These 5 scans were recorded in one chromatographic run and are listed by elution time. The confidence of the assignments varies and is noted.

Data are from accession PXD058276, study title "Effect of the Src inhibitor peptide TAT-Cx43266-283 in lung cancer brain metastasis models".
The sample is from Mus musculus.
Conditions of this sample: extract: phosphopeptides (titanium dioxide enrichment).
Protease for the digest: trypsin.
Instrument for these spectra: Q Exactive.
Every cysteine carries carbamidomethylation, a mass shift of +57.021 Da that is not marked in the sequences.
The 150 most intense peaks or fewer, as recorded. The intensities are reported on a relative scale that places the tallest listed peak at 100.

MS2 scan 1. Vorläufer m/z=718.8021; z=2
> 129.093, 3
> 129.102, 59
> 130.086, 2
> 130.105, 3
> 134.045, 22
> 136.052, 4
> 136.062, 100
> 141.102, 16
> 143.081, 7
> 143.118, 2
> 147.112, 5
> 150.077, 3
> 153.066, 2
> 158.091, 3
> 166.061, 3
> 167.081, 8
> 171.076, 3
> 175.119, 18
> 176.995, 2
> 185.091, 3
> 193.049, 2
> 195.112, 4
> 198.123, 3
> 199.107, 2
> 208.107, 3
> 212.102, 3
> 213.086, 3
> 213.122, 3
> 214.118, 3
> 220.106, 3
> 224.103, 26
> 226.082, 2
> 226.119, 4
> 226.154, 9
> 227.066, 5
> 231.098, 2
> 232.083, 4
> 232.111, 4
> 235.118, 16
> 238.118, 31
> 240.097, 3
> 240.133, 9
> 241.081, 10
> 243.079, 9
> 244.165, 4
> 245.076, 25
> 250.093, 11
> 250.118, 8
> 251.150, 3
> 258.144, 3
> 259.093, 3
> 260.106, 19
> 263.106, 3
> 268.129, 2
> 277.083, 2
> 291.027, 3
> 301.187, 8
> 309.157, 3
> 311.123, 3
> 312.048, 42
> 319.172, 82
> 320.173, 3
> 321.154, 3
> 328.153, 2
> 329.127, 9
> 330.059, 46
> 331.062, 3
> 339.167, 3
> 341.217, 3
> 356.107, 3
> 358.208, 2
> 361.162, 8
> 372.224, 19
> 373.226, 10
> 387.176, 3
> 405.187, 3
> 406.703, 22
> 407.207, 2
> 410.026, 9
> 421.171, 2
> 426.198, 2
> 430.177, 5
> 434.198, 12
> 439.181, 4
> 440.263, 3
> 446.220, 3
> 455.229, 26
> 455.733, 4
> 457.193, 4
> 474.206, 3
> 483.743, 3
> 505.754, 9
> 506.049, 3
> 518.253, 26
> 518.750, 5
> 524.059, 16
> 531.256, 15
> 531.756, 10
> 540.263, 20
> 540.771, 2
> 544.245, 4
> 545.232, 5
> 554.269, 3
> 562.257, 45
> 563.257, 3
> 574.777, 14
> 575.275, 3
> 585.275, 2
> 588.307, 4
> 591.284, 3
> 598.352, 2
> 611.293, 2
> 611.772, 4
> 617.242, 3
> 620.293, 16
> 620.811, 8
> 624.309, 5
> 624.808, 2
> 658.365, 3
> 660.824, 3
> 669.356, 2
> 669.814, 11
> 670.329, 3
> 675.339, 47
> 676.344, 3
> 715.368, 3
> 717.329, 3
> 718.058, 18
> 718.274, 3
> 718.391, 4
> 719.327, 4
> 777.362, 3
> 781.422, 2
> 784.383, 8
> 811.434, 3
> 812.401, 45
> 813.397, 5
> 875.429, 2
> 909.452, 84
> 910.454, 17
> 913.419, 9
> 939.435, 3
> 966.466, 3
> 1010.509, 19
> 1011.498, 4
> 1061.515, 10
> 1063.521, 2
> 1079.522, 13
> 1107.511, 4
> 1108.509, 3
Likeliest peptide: VCS(ph)TPHIQDGSR, 0.99
PTMs: phosphorylation on S3
Marked peaks:
y8	909.452
y3	319.172
y6	675.339
y5	562.257
y7	812.401
y8^2+	455.229
y7^2+	406.703
y10-H3PO4^2+	540.263
y9	1010.509
b2	260.106
y1	175.119
y8 isotope	910.454
y10-H3PO4	1079.522
y4	434.198
p-H3PO4^2+	669.814
b3-H3PO4	329.127
y9^2+	505.754
y5-NH3	545.232
b4-H3PO4	430.177
y5-H2O	544.245
y8^2+ isotope	455.733
a2	232.111
y6 isotope	676.344
y8-H2O^2+	446.220
y1-NH3	158.091
y3 isotope	320.173
y5 isotope	563.257
internal PHIQD	591.284
y7^2+ isotope	407.207

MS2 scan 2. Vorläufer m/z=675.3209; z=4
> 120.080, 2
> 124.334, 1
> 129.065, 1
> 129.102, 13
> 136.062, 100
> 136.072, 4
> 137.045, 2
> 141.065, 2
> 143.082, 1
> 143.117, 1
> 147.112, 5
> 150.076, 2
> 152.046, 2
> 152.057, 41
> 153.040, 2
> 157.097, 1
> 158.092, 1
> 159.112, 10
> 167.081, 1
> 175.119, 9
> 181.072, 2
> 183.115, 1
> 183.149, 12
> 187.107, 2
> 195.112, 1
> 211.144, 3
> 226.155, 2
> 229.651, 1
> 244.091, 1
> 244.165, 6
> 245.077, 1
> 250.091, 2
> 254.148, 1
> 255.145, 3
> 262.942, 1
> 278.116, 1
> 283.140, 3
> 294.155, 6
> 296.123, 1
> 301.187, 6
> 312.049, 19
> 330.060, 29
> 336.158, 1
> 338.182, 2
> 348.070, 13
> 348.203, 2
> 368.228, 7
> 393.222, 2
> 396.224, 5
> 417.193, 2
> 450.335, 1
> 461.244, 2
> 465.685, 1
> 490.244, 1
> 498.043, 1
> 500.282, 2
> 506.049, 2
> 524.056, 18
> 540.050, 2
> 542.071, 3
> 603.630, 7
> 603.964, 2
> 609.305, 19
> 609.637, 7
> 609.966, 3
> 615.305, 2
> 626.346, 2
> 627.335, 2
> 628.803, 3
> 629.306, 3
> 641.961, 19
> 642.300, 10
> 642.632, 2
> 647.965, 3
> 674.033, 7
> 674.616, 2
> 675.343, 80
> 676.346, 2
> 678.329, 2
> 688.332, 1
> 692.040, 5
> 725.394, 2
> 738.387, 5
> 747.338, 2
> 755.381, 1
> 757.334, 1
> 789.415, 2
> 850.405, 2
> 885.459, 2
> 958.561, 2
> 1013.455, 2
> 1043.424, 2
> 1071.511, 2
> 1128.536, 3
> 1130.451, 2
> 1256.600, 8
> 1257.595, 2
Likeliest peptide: GGAPLPPS(ph)GSKDQAVGAGGEFGGHDKPK, 0.45; else GGAPLPPSGS(ph)KDQAVGAGGEFGGHDKPK, 0.40
Marked peaks (first sequence):
y1-H2O	129.102
y13	1256.600
a5	368.228
y2	244.165
y7	738.387
b5	396.224
y1	147.112
y13^2+ isotope	629.306
b4	283.140
y11	1128.536
a4	255.145
y13^2+	628.803
y8	885.459
immonium F	120.080
y2-H2O	226.155
y13 isotope	1257.595
y14^2+	678.329
y10	1071.511
b8	757.334
a3	158.092

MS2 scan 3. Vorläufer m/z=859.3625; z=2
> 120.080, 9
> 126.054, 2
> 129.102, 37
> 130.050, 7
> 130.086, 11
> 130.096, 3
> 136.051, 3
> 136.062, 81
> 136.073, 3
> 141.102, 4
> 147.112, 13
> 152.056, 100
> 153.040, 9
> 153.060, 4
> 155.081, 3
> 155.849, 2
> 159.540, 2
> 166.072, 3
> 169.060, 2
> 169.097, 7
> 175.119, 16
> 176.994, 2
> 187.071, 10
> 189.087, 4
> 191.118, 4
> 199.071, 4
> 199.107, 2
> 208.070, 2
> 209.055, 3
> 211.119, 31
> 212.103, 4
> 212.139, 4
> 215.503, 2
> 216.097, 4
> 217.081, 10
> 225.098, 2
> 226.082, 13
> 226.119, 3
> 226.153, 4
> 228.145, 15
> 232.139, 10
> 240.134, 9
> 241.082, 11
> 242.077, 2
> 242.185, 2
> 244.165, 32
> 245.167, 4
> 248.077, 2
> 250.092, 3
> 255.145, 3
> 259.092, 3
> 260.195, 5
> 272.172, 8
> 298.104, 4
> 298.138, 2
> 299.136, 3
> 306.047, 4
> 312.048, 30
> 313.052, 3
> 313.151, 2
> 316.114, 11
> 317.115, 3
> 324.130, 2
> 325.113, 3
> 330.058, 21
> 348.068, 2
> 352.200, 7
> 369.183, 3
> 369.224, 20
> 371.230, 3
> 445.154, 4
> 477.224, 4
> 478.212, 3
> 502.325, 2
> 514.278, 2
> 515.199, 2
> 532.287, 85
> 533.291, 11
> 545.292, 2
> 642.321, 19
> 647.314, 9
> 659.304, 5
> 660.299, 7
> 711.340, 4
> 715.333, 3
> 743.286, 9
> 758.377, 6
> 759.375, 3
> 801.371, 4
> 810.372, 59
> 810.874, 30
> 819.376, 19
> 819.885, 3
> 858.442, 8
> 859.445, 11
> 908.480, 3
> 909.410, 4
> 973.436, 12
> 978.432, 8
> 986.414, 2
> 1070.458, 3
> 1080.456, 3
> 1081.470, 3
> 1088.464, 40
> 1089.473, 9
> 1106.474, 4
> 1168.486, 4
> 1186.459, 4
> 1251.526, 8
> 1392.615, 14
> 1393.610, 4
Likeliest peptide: ARPTTDS(ph)FDDYPPR, 0.99
PTMs: phosphorylation on S7
Marked peaks:
y4	532.287
p-H3PO4^2+	810.372
b10-H3PO4	1088.464
b2-NH3	211.119
p-H3PO4^2+ isotope	810.874
y3	369.224
b6	642.321
y1	175.119
b2	228.145
y12-H3PO4	1392.615
b9-H3PO4	973.436
y4 isotope	533.291
y5	647.314
b10-H3PO4 isotope	1089.473
immonium F	120.080
y2	272.172
b11-H3PO4	1251.526
y8-H3PO4	978.432
y3-NH3	352.200
b7-H3PO4	711.340
y7	909.410
y12-H3PO4 isotope	1393.610
y2-NH3	255.145
y4-H2O	514.278

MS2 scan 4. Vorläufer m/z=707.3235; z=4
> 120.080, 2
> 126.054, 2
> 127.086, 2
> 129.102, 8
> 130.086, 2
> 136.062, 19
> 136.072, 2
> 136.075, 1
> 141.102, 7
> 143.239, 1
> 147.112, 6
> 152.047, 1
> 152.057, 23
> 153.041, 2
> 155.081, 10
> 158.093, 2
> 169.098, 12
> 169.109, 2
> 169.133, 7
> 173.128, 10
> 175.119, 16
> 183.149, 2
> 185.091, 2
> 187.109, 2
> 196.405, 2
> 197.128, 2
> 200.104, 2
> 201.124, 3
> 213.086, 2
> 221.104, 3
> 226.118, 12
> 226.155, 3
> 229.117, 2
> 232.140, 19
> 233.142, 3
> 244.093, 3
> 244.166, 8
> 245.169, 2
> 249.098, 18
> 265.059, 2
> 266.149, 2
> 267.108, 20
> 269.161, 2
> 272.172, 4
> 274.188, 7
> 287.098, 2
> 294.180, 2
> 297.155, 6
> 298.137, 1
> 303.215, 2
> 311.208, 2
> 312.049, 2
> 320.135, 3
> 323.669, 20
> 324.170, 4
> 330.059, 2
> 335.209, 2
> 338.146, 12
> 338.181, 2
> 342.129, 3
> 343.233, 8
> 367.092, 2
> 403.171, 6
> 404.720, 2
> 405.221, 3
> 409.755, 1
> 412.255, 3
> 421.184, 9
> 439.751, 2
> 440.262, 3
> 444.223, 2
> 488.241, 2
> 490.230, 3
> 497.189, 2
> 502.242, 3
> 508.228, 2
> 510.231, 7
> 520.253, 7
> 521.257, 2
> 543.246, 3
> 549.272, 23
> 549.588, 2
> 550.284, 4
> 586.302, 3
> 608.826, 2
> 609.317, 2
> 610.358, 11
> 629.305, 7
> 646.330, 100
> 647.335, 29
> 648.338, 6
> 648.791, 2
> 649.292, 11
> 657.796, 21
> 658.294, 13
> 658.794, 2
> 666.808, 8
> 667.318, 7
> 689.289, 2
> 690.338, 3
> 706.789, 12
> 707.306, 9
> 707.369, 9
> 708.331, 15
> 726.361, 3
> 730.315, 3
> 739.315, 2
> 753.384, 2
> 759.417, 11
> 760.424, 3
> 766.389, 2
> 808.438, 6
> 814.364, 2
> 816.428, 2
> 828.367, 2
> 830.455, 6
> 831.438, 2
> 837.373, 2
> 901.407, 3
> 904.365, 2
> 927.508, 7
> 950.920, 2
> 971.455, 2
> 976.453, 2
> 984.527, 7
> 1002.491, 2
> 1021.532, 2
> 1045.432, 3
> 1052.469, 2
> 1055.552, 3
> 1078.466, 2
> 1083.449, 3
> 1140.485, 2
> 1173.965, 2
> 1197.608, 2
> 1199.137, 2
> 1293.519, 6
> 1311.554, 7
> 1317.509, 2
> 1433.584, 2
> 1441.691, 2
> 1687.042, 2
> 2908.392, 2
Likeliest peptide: EHATVEDEERDPS(ph)PVAGPALPPNYR, 0.95
PTMs: phosphorylation on S13
Marked peaks:
y5	646.330
y5 isotope	647.335
y4	549.272
b2	267.108
y5^2+	323.669
b2-H2O	249.098
y1	175.119
b3	338.146
internal AGP	226.118
internal PA	169.098
y6	759.417
b6-H2O	649.292
internal TV-CO	173.128
internal GP	155.081
b4-H2O	421.184
y5-NH3	629.305
b11	1311.554
internal PV-CO	169.133
b5-H2O	520.253
y8	927.508
internal PA-CO	141.102
y9	984.527
internal AGPA	297.155
b11-H2O	1293.519
y7	830.455
y5 2nd isotope	648.338
y5^2+ isotope	324.170
b17-H3PO4^2+	901.407
b3-H2O	320.135
internal TV	201.124
y6 isotope	760.424
y10	1055.552
internal GP-CO	127.086
b13-H3PO4^2+	739.315
internal DP-CO	185.091
b15-H3PO4^2+	837.373
y2	338.181
internal VE	229.117
internal PS(ph)	265.059
b5-H2O isotope	521.257
internal DP	213.086
internal PV	197.128
y1-NH3	158.093
immonium Y	136.075

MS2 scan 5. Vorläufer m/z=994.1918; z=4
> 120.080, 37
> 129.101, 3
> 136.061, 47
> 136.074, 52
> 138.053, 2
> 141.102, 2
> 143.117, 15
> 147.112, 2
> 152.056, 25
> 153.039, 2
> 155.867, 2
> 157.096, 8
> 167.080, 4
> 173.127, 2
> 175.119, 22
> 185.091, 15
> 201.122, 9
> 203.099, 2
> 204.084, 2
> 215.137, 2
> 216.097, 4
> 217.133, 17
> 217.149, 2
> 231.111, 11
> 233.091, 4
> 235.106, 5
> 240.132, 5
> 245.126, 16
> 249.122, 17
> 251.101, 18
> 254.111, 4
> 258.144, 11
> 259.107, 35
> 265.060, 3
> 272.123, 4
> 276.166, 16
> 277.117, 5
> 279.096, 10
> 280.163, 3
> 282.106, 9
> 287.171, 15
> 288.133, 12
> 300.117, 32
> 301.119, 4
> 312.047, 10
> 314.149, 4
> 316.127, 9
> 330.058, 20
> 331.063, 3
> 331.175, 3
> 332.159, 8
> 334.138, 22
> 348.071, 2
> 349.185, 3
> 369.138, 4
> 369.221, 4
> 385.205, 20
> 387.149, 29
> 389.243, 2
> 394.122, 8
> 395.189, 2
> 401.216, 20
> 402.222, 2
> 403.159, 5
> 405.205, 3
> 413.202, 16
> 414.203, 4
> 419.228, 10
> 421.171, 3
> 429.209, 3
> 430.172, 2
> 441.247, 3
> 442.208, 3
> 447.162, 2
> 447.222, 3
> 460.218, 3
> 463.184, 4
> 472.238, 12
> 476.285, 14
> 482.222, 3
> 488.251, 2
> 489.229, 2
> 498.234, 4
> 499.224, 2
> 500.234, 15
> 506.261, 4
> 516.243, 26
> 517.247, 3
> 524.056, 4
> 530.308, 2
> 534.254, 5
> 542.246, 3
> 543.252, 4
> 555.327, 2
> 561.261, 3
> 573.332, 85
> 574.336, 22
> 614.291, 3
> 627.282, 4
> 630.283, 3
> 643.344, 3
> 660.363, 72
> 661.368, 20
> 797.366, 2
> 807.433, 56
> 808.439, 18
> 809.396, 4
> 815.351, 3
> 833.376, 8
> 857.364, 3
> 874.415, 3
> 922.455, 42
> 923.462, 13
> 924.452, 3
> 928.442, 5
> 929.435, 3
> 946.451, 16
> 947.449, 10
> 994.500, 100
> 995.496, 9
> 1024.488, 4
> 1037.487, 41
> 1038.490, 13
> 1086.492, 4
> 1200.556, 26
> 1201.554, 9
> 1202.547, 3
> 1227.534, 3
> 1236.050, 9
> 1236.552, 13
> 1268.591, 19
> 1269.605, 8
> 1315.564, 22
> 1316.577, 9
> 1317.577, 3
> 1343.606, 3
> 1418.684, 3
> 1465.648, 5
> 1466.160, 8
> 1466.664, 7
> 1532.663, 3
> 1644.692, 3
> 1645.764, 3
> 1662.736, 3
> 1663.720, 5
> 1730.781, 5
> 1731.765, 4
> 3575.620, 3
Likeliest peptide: EFGISPSDIPFSQGGGSRPDLS(ph)PSYDYDDFSPSITR, 0.70; else EFGISPSDIPFSQGGGS(ph)RPDLSPSYDYDDFSPSITR, 0.20
Marked peaks (first sequence):
y5	573.332
y6	660.363
y7	807.433
immonium Y	136.074
y8	922.455
y9	1037.487
immonium F	120.080
b2-H2O	259.107
internal PSD	300.117
internal SPSD	387.149
y10	1200.556
b5-H2O	516.243
y11	1315.564
y1	175.119
y5 isotope	574.336
b3	334.138
y6 isotope	661.368
internal ISPS	385.205
internal SY	251.101
y7 isotope	808.439
internal PF-CO	217.133
a2	249.122
internal PF	245.126
internal PSDI	413.202
b9	946.451
y2	276.166
internal SP	185.091
y5^2+	287.171
y4	476.285
y8 isotope	923.462
y23-H3PO4^2+ isotope	1236.552
y9 isotope	1038.490
internal GIS	258.144
a4	419.228
b9 isotope	947.449
internal YD	279.096
y23-H3PO4^2+	1236.050
internal IS	201.122
b3-H2O	316.127
y10 isotope	1201.554
y11 isotope	1316.577
internal PSD-H2O	282.106
y27-H3PO4^2+ isotope	1466.160
b8	833.376
internal PFS	332.159
internal SP-CO	157.096
internal DYD	394.122
y27-H3PO4^2+ 2nd isotope	1466.664
internal GIS-H2O	240.132
b5	534.254
b2	277.117
b9-H2O	928.442
y30-NH3^2+	1663.720
internal FS	235.106
y27-H3PO4^2+	1465.648
internal SP-H2O	167.080
a5	506.261
internal SQ	216.097
internal PSD isotope	301.119
internal SY-H2O	233.091
internal PSDI isotope	414.203
internal PSYD	463.184
internal PFS-H2O	314.149
internal SPS-H2O	254.111
internal SPS	272.123
y14	1662.736
b5-H2O isotope	517.247
b8-H2O	815.351
y10 2nd isotope	1202.547
y25-H3PO4^2+	1343.606
b4-H2O	429.209
b17-H2O	1645.764
y11 2nd isotope	1317.577
internal PFSQ	460.218
y6-NH3	643.344
b4	447.222
y14-H2O	1644.692
y3	389.243
internal IS-CO	173.127
y5-H2O	555.327
internal IT	215.137